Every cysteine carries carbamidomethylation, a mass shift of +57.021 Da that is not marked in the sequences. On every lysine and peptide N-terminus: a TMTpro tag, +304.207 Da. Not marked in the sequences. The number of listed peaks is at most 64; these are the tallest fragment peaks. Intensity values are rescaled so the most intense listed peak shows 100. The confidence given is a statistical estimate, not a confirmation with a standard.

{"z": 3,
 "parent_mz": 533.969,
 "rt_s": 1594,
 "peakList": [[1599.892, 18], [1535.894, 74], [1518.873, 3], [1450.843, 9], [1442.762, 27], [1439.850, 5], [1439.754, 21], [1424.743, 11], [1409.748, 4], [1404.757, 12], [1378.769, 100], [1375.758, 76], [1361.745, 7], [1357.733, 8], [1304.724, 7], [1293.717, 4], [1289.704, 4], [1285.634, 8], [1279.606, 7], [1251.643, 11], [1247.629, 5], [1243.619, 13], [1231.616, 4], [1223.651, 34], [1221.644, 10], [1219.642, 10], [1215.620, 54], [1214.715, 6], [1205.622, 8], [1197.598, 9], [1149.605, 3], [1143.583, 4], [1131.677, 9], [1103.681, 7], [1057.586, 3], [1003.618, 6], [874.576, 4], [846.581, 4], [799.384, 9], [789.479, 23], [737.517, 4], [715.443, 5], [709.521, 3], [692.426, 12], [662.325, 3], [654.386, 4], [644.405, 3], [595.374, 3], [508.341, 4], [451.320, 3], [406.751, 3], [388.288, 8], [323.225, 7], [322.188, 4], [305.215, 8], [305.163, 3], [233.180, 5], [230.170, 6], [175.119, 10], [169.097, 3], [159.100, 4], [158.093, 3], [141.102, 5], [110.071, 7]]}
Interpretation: KHEQM(+15.99)FR (high, 90%)
Modifications: oxidation on M5 | Cleavages seen: 6 of 6 | Source protein: Glutamate receptor ionotropic, NMDA 1 (Grin1, P35439) | Position in protein: 37-43 | Taxon: Rattus norvegicus | Order taken from the database: none
Ion assignments:
precursor	1599.892
y1	175.119
b4	1131.677
y6-CH4SO	799.384
intact tag	305.215
a4	1103.681
imm. H	110.071
b3	1003.618
b5-CH4SO	1214.715
b1	737.517
b2	874.576
a2	846.581
y2	322.188
y5-CH4SO	662.325
y2-NH3	305.163
y1-NH3	158.093
a1	709.521

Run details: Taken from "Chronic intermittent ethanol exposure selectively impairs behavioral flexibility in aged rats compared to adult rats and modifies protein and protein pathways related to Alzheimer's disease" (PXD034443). The analysed material came from Rattus norvegicus. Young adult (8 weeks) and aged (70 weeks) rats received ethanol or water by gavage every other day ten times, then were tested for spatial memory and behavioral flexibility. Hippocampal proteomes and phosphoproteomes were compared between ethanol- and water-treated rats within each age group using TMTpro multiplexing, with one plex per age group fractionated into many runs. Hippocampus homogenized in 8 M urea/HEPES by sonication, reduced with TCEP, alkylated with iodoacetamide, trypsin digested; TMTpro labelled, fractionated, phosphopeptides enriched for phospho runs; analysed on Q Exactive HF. Peptides were produced with trypsin as the protease. MS/MS acquired on Q Exactive HF.